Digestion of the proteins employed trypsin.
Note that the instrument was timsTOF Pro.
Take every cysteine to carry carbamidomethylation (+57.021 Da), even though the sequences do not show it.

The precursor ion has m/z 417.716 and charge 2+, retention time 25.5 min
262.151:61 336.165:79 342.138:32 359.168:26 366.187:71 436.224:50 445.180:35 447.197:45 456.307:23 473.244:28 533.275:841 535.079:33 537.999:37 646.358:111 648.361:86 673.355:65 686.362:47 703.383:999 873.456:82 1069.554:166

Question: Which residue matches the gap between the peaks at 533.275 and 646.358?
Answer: Spacing 113.083 -> leucine or isoleucine (L/I), residue mass 113.084.

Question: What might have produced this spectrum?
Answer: MGLPNFR
How sure: almost certain

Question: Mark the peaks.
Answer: 703.38 -> y6 | 533.28 -> y4 | 646.36 -> y5 | 436.22 -> y3 | 686.36 -> y6-NH3

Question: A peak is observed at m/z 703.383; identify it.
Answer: The peak at m/z 703.383 comes from y6, that is, the last 6 residues (GLPNFR), charge 1+.